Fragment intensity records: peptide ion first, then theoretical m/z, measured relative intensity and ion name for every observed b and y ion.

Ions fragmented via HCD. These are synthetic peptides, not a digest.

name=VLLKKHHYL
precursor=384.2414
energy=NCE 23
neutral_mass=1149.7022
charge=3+
| peak_mz | abundance | label |
| :-: | :-: | :-: |
| 132.10 | 4 | y1 |
| 213.16 | 7 | b2 |
| 295.17 | 6 | y2 |
| 413.24 | 14 | y6++ |
| 428.78 | 3 | b7++ |
| 432.22 | 4 | y3 |
| 469.78 | 85 | y7++ |
| 510.31 | 4 | b8++ |
| 526.32 | 100 | y8++ |
| 569.28 | 5 | y4 |
| 697.38 | 10 | y5 |
| 825.47 | 6 | y6 |

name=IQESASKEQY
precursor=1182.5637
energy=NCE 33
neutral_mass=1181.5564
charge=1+
| peak_mz | abundance | label |
| :-: | :-: | :-: |
| 242.15 | 53 | b2 |
| 310.14 | 18 | y2 |
| 371.19 | 37 | b3 |
| 458.22 | 24 | b4 |
| 529.26 | 21 | b5 |
| 567.28 | 79 | y4 |
| 616.29 | 11 | b6 |
| 654.31 | 71 | y5 |
| 725.35 | 22 | y6 |
| 744.39 | 28 | b7 |
| 812.38 | 31 | y7 |
| 873.43 | 100 | b8 |
| 941.42 | 14 | y8 |
| 1001.49 | 54 | b9 |

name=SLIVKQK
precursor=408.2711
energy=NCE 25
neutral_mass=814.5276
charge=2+
| peak_mz | abundance | label |
| :-: | :-: | :-: |
| 147.11 | 12 | y1 |
| 201.12 | 50 | b2 |
| 275.17 | 11 | y2 |
| 308.21 | 39 | y5++ |
| 314.21 | 14 | b3 |
| 364.76 | 18 | y6++ |
| 403.27 | 20 | y3 |
| 413.28 | 1 | b4 |
| 502.33 | 59 | y4 |
| 615.42 | 100 | y5 |
| 669.43 | 1 | b6 |

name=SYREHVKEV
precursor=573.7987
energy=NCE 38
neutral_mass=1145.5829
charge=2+
| peak_mz | abundance | label |
| :-: | :-: | :-: |
| 337.16 | 22 | b5++ |
| 375.22 | 15 | y3 |
| 407.20 | 17 | b3 |
| 450.74 | 20 | b7++ |
| 515.26 | 31 | b8++ |
| 536.25 | 17 | b4 |
| 673.31 | 100 | b5 |
| 772.37 | 54 | b6 |
| 900.47 | 21 | b7 |

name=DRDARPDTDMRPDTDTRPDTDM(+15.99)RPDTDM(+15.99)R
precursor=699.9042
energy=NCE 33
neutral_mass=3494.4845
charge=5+
| peak_mz | abundance | label |
| :-: | :-: | :-: |
| 175.12 | 12 | y1 |
| 272.14 | 8 | b2 |
| 307.65 | 6 | b5++ |
| 322.15 | 100 | y2 |
| 356.18 | 3 | b6++ |
| 375.66 | 3 | y6++ |
| 387.16 | 34 | b3 |
| 413.69 | 27 | b7++ |
| 443.87 | 2 | b11+++ |
| 453.71 | 2 | y7++ |
| 458.20 | 2 | b4 |
| 464.22 | 8 | b8++ |
| 514.56 | 4 | b13+++ |
| 521.73 | 28 | b9++ |
| 527.23 | 39 | y8++ |
| 538.23 | 13 | y4 |
| 548.25 | 4 | b14+++ |
| 580.25 | 51 | y14+++ |
| 586.59 | 5 | b15+++ |
| 587.25 | 3 | b10++ |
| 620.27 | 2 | b16+++ |
| 635.26 | 6 | y10++ |
| 652.28 | 11 | y16+++ |
| 665.30 | 9 | b11++ |
| 672.30 | 8 | b17+++ |
| 741.30 | 6 | y12++ |
| 743.00 | 6 | b19+++ |
| 750.31 | 12 | y6 |
| 771.34 | 17 | b13++ |
| 776.68 | 4 | b20+++ |
| 815.02 | 37 | b21+++ |
| 819.35 | 4 | y13++ |
| 821.87 | 7 | b14++ |
| 826.38 | 10 | b7 |
| 879.38 | 37 | b15++ |
| 1042.45 | 14 | b9 |

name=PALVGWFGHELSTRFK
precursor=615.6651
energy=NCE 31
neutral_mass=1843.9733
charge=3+
| peak_mz | abundance | label |
| :-: | :-: | :-: |
| 147.11 | 5 | y1 |
| 169.10 | 75 | b2 |
| 282.18 | 53 | b3 |
| 294.18 | 4 | y2 |
| 381.25 | 11 | b4 |
| 438.27 | 1 | b5 |
| 450.28 | 2 | y3 |
| 483.25 | 4 | b9++ |
| 509.28 | 10 | y8++ |
| 537.79 | 11 | y9++ |
| 547.77 | 6 | b10++ |
| 551.33 | 5 | y4 |
| 611.32 | 22 | y10++ |
| 624.35 | 2 | b6 |
| 638.36 | 18 | y5 |
| 704.36 | 13 | y11++ |
| 732.87 | 100 | y12++ |
| 751.45 | 24 | y6 |
| 782.41 | 79 | y13++ |
| 828.44 | 2 | b8 |
| 838.95 | 76 | y14++ |
| 874.47 | 60 | y15++ |
| 880.49 | 27 | y7 |
| 1017.55 | 12 | y8 |
| 1074.57 | 25 | y9 |
| 1221.64 | 13 | y10 |
| 1464.74 | 5 | y12 |

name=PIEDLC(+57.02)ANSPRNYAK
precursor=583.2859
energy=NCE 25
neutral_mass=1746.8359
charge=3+
| peak_mz | abundance | label |
| :-: | :-: | :-: |
| 147.11 | 6 | y1 |
| 211.14 | 22 | b2 |
| 218.15 | 2 | y2 |
| 340.19 | 7 | b3 |
| 374.71 | 1 | y6++ |
| 381.21 | 1 | y3 |
| 418.22 | 1 | y7++ |
| 455.21 | 5 | b4 |
| 475.25 | 1 | y8++ |
| 495.26 | 1 | y4 |
| 510.76 | 3 | y9++ |
| 568.30 | 3 | b5 |
| 590.78 | 12 | y10++ |
| 627.30 | 1 | b11++ |
| 647.32 | 15 | y11++ |
| 651.36 | 1 | y5 |
| 684.32 | 2 | b12++ |
| 704.84 | 21 | y12++ |
| 728.33 | 1 | b6 |
| 748.41 | 3 | y6 |
| 765.85 | 2 | b13++ |
| 769.36 | 100 | y13++ |
| 799.37 | 1 | b7 |
| 801.37 | 3 | b14++ |
| 825.90 | 24 | y14++ |
| 835.44 | 1 | y7 |
| 913.41 | 1 | b8 |
| 949.48 | 1 | y8 |
| 1020.52 | 1 | y9 |
| 1180.55 | 1 | y10 |

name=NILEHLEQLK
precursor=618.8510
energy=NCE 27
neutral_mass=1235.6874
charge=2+
| peak_mz | abundance | label |
| :-: | :-: | :-: |
| 147.11 | 18 | y1 |
| 228.13 | 74 | b2 |
| 260.20 | 11 | y2 |
| 341.22 | 26 | b3 |
| 384.22 | 13 | y6++ |
| 388.26 | 8 | y3 |
| 448.75 | 6 | y7++ |
| 470.26 | 8 | b4 |
| 489.26 | 3 | b8++ |
| 505.29 | 87 | y8++ |
| 517.30 | 16 | y4 |
| 545.80 | 1 | b9++ |
| 561.83 | 17 | y9++ |
| 607.32 | 11 | b5 |
| 630.38 | 22 | y5 |
| 720.40 | 10 | b6 |
| 767.44 | 50 | y6 |
| 849.45 | 10 | b7 |
| 896.48 | 62 | y7 |
| 977.51 | 18 | b8 |
| 1009.57 | 100 | y8 |
| 1090.59 | 15 | b9 |
| 1122.65 | 1 | y9 |

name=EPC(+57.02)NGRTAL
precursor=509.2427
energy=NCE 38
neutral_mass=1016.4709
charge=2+
| peak_mz | abundance | label |
| :-: | :-: | :-: |
| 132.10 | 41 | y1 |
| 203.14 | 7 | y2 |
| 304.19 | 4 | y3 |
| 444.72 | 7 | y8++ |
| 460.29 | 11 | y4 |
| 517.31 | 91 | y5 |
| 631.35 | 83 | y6 |
| 791.38 | 100 | y7 |
| 888.44 | 5 | y8 |

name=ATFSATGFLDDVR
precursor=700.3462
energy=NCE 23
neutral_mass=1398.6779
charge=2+
| peak_mz | abundance | label |
| :-: | :-: | :-: |
| 173.09 | 16 | b2 |
| 175.12 | 8 | y1 |
| 274.19 | 27 | y2 |
| 320.16 | 6 | b3 |
| 407.19 | 21 | b4 |
| 461.74 | 2 | y8++ |
| 478.23 | 14 | b5 |
| 497.25 | 3 | y9++ |
| 504.24 | 18 | y4 |
| 540.77 | 3 | y10++ |
| 579.28 | 12 | b6 |
| 614.30 | 52 | y11++ |
| 617.33 | 29 | y5 |
| 636.30 | 4 | b7 |
| 664.83 | 6 | y12++ |
| 764.39 | 26 | y6 |
| 783.37 | 4 | b8 |
| 821.42 | 88 | y7 |
| 896.45 | 2 | b9 |
| 922.46 | 100 | y8 |
| 993.50 | 40 | y9 |
| 1011.48 | 1 | b10 |
| 1080.53 | 49 | y10 |
| 1126.51 | 4 | b11 |
| 1225.57 | 1 | b12 |
| 1227.60 | 13 | y11 |